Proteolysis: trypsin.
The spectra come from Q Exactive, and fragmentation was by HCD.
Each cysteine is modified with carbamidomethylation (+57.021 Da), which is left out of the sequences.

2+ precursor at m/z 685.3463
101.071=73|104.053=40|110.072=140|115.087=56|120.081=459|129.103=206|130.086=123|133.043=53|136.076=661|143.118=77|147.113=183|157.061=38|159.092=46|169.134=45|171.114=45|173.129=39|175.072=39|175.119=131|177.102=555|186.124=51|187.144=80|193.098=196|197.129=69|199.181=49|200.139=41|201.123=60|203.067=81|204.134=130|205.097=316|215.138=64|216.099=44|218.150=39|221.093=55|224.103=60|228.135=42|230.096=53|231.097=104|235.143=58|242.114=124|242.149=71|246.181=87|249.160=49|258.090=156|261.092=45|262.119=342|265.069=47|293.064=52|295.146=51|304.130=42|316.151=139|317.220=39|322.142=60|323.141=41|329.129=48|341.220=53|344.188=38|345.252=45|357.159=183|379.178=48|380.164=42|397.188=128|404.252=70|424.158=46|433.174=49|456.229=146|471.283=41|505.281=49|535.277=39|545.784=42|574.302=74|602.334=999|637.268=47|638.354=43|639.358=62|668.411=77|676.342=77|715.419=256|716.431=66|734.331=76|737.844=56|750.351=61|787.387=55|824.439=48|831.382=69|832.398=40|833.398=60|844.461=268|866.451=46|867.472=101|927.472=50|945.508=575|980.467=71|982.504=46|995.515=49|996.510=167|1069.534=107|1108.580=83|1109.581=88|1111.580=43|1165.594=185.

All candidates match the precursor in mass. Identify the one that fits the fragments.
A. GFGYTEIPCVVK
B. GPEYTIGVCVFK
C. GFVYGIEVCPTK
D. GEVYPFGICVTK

A
The b and y ion matches total 12 for A, 1 for B, 3 for C and 3 for D.

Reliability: secure, 99%
Explained peaks: y1 147.113, y2 246.181, y3 345.252, y4 505.281, y5 602.334, y6 715.419, y7 844.461, y8 945.508, y9 1108.580, y10 1165.594, b2 205.097, b3 262.119, y1-H2O 129.103, y1-NH3 130.086, y9-H2O^2 545.784, b6-H2O 637.268, b7-H2O 750.351, a2 177.102, precursor-H2O^2 676.342, internal GY-CO 193.098, internal GY 221.093, internal PC-CO 230.096, internal TE 231.097, internal PC 258.090, internal GYT-H2O 304.130, internal GYT 322.142, internal PCV 357.159, internal PCVV 456.229, F immonium 120.081, C(cam) immonium 133.043, Y immonium 136.076, y9+i 1109.581